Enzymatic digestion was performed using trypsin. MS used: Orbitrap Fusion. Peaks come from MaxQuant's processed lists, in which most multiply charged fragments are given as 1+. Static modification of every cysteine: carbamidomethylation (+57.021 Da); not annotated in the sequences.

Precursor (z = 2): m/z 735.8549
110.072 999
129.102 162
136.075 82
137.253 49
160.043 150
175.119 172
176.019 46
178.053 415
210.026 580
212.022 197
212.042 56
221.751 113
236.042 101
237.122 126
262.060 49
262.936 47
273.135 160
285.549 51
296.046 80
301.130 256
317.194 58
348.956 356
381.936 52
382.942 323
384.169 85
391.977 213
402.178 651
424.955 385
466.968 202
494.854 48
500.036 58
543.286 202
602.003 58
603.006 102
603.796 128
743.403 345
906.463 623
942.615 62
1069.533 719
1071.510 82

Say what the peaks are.
175.12 [y1 +R]; 317.19 [y3 +AA]; 543.29 [y5 +PE]; 743.40 [y7 +SL]; 906.46 [y8 +Y]; 1069.53 [y9 +Y]; 603.80 [y10 2+ +H]; 402.18 [b3 +TYH]; 384.17 [b3-H2O]; 237.12 [a2]; 273.14 [internal YH-CO]; 301.13 [internal YH]; 110.07 [immonium H]; 136.08 [immonium Y]

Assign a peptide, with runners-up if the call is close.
{"TYHYYSLPEAAR": 0.99}

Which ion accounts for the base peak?
m/z 110.072 is due to immonium H, that is, the immonium ion of histidine.

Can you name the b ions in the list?
b3.